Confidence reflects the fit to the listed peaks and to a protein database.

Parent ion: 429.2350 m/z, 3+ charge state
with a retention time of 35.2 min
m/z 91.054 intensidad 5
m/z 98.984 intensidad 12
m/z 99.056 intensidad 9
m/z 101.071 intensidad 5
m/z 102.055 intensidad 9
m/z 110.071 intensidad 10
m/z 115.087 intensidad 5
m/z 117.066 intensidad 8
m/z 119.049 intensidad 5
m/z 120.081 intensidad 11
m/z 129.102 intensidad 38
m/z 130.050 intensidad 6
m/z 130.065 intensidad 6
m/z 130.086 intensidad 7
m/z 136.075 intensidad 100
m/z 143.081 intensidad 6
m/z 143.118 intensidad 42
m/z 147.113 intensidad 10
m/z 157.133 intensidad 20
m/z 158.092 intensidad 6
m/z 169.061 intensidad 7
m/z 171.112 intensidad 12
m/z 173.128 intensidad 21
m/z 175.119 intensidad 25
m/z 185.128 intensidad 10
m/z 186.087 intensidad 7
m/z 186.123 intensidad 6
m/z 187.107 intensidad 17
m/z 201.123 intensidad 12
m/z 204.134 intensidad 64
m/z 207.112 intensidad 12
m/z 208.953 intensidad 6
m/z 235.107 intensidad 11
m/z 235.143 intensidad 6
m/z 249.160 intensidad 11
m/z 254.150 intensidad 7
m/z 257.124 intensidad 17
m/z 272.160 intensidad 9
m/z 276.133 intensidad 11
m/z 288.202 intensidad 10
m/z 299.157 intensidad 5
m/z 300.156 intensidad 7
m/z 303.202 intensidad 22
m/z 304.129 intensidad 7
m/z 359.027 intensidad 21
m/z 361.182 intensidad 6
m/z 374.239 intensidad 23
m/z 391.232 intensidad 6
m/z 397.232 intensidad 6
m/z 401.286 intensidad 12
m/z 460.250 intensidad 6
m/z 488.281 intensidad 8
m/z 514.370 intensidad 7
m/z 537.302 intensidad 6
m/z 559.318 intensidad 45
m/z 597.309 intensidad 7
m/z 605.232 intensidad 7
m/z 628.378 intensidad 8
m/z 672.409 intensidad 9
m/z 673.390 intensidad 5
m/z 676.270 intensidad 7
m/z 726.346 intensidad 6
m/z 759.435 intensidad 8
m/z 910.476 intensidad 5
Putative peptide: LYVALEHVGER - confident
Calculated mass: 1284.6826 Da
Bond coverage: 6 of 10
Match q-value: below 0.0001
Protein: CS domain-containing protein (PHATRDRAFT_44999, B7FV81)
Position in protein: 111-121
Protein's organism: Phaeodactylum tricornutum
Peak annotations: immonium E 102.055, immonium H 110.071, immonium Y 136.075, y_1-NH3 158.092, y_1 175.119, a_2 249.160, y_5 2+ 299.157, y_3 361.182, y_4 460.250, y_5 597.309, y_6 726.346, y_8 910.476

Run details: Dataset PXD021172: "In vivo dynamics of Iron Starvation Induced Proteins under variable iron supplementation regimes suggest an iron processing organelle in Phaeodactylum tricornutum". The analysed material came from Phaeodactylum tricornutum. Sample details: material: cells. The digestion used trypsin. What were the spectra measured on? Q Exactive Plus.